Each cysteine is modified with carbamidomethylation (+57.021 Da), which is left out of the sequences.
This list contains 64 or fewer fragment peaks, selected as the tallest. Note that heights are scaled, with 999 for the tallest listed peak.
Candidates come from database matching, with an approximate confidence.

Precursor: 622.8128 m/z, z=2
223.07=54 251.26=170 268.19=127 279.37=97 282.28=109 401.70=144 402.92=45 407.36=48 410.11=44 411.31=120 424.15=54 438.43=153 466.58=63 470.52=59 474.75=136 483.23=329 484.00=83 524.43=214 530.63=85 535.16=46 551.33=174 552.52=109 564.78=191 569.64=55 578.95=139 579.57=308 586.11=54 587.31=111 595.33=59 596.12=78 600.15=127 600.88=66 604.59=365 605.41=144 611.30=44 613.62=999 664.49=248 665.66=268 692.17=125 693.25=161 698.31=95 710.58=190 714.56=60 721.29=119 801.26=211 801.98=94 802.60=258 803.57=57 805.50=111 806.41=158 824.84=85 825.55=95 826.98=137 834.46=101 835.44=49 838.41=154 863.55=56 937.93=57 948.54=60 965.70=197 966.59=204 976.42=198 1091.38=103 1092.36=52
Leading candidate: FMQQWLETR[+6.0201]
ID confidence: 99%
Chemical formula: C50[13C]6H83N15O15S | Monoisotopic mass: 1243.6115 Da | Precursor mass error: -0.4 ppm | Share of listed intensity explained: 30% | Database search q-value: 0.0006 | From protein: Acylphosphatase-1 (Acyp1, P56376) | Species: Mus musculus | Neutral mass: 1243.611 Da | Residues whose order the peaks leave open: F1-M2, T8-R9
Interpreted peaks: 251.26 a_2, 279.37 b_2, 282.28 y_2, 407.36 b_3, 411.31 y_3, 524.43 y_4, 535.16 b_4, 613.62 precursor-H2O++, 710.58 y_5, 721.29 b_5, 834.46 b_6, 835.44 b_6 13C, 838.41 y_6, 948.54 y_7-H2O, 966.59 y_7

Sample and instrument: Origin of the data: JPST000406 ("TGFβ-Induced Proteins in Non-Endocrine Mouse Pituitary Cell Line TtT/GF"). Sample from Mus musculus. Proteolysis was carried out with trypsin. Measured on LTQ Orbitrap. MS2 resolution: low (0.5 m/z tolerance).